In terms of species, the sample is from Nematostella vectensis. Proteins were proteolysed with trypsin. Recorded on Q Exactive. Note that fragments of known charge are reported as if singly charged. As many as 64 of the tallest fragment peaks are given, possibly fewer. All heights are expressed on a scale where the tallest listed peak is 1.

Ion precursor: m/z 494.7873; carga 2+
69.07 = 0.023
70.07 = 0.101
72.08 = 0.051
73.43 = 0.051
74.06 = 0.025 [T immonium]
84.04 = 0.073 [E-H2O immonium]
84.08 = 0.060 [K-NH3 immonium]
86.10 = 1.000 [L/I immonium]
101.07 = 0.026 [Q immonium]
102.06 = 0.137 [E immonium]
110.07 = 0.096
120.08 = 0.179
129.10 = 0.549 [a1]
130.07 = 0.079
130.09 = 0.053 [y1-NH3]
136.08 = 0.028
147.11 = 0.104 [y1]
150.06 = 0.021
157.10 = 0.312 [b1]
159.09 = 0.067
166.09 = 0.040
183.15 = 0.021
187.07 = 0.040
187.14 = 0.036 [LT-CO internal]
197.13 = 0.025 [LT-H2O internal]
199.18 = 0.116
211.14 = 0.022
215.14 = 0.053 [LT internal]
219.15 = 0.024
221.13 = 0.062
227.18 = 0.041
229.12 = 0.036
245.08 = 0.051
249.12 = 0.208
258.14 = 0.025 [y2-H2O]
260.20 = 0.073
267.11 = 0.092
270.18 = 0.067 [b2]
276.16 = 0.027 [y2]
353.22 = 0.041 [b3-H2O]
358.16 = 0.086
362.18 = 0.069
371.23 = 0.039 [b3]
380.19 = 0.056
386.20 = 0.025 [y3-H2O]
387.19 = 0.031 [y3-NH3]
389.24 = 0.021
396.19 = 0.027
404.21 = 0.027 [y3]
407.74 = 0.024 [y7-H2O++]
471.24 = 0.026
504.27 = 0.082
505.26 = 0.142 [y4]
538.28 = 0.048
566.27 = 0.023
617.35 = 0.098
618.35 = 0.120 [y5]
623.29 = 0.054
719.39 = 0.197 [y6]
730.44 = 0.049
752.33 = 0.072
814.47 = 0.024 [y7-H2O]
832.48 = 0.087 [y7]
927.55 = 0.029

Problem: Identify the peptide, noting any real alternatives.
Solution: [+43.0058]-ILTLTQEK [probable, 90%]